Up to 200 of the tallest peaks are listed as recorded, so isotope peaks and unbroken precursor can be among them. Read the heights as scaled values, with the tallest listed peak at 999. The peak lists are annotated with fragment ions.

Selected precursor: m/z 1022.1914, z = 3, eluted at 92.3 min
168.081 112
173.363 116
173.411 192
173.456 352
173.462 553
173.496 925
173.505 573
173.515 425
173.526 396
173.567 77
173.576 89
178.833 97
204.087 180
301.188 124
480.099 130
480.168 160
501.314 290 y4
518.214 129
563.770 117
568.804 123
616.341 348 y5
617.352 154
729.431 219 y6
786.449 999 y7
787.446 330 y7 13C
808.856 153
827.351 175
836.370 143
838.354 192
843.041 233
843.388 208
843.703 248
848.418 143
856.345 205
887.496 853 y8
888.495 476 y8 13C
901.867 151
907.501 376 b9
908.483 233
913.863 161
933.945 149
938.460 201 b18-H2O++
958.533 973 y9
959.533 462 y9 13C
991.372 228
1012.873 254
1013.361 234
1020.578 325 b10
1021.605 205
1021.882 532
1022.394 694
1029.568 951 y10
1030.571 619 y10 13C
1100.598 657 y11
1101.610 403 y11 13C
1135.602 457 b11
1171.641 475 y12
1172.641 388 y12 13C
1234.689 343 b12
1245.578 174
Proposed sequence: VSQVVHSAVLDVNEEGTEAAAATGIDINVR (confidence 0.90)
Formula: C129H214N38O48
Monoisotopic mass: 3063.5473 Da
Explained intensity: 51%
Residues the ladder does not order: V1-V9, N13-E18, I27-R30

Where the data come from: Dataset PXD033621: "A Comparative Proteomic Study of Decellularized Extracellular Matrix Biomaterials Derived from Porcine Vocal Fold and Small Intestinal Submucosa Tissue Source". Organism(s): Sus scrofa. Sample details: material: vocal fold; treatment: native (not decellularized). Digestion enzyme: trypsin. Recorded on Orbitrap Fusion.